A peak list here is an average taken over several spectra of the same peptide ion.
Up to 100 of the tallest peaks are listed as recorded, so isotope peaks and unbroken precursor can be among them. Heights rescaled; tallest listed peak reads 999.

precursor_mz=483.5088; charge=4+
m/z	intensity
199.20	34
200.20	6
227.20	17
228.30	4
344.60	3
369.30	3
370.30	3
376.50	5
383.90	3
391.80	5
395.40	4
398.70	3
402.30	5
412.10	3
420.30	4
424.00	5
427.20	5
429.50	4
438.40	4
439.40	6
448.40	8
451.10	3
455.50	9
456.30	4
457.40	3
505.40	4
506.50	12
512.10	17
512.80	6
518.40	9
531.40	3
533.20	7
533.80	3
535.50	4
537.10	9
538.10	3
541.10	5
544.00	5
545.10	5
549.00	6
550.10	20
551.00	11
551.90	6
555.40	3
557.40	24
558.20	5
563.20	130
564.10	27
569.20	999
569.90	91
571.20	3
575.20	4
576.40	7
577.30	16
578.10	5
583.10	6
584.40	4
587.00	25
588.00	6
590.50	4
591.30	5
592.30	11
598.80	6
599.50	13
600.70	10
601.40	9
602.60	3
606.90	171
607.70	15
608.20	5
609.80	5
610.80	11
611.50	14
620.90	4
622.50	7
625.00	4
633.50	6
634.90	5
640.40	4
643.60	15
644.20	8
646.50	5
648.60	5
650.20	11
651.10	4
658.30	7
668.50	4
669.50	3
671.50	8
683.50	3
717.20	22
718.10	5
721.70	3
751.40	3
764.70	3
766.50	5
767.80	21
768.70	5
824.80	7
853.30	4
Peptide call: IIGNTFIHVFEREAER (0.90)
PTMs: none | Matched intensity: 60% | Source protein: GMP synthase [glutamine-hydrolyzing] (gua2, Q9P772) | Position in protein: 319-334 | Taxon: Schizosaccharomyces pombe | Stretches of unproven order: G3-N4, F6-I7, H8-R16
Peaks accounted for: 199.20 = a2, 569.20 = y14+++, 587.00 = y9++, 606.90 = y15+++, 717.20 = y11++, 767.80 = y12++

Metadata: The specimen is from Schizosaccharomyces pombe. MS2 fragmentation method: CID. Expect fragment mass errors of up to 0.5 m/z.